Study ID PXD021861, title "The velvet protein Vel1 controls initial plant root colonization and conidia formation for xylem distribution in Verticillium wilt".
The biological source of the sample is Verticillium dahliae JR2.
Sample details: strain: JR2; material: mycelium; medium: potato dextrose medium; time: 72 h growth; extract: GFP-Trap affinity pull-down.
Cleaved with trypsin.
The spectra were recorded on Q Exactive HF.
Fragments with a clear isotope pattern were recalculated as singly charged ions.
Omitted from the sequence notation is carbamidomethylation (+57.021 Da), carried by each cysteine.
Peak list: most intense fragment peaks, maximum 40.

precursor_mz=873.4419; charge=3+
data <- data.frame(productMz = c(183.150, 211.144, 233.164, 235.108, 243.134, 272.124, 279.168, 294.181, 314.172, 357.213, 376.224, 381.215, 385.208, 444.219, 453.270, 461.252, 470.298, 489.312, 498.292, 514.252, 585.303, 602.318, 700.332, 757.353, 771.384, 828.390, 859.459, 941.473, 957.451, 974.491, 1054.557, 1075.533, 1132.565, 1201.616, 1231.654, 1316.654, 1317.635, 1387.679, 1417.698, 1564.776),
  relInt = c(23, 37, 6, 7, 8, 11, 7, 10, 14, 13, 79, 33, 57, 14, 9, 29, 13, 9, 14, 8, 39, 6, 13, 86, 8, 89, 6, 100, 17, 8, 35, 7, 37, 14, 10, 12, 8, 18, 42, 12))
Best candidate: KQGFPSITDTGVADFILAGDGFSFK (0.99)
Molecular formula: C121H180N28O37 | Error: -1.0 ppm | Share of listed intensity explained: 62% | Backbone bonds with an ion: 16 of 24 | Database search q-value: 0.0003 | Protein: Uncharacterized protein (BJF96_g1840, A0A2J8DXG3) | Neutral mass: 2617.304 Da | Stretches of unproven order: K1-F4, P5-T8, G21-F22, F24-K25
Annotated peaks:
y2	294.181
y3	381.215
y5	585.303
y6	700.332
y7	757.353
y8	828.390
y9	941.473
y10	1054.557
y11	1201.616
y12	1316.654
y13	1387.679
b4	461.252
b8	859.459
b9	974.491
b10	1075.533
b11	1132.565
b14	1417.698
b15	1564.776
FS internal	235.108
PSITD internal	514.252